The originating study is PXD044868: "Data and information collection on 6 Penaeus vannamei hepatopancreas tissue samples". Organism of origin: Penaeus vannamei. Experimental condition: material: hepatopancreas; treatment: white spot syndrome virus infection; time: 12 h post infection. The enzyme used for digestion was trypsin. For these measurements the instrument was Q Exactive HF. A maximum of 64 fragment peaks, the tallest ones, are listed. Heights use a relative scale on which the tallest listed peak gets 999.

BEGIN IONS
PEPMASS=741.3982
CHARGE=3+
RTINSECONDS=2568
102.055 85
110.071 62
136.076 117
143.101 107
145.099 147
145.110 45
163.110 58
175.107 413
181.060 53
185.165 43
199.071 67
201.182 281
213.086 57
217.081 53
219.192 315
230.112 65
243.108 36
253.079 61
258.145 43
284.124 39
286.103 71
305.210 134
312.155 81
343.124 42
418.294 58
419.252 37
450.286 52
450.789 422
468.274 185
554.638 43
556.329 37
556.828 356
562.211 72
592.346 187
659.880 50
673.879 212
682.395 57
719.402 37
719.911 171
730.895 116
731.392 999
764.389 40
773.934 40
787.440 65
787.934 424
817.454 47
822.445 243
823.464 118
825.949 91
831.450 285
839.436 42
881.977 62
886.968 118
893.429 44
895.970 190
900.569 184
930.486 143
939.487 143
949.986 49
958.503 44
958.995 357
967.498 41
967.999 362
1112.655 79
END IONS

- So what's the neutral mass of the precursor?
  2221.173 Da, which is the difference m/z − 1.00728 multiplied by 3.

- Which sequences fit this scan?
  (itraq8)-YK(itraq8)PDAYDLSESGLVG - high

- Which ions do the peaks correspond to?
  y2 175.107
b1 468.274
b2 900.569
b2^2 450.789
b4 1112.655
b4^2 556.828
b5^2 592.346
b6^2 673.879
b7^2 731.392
b8^2 787.934
b9^2 831.450
b10^2 895.970
b11^2 939.487
b12^2 967.999
b9-H2O^2 822.445
b10-H2O^2 886.968
b11-H2O^2 930.486
b12-H2O^2 958.995
int SE-H2O 199.071
int PD 213.086
int SE 217.081
int SGL 258.145
int PDA 284.124
int PDAYD 562.211
imm. E 102.055
imm. Y 136.076
intact tag 305.210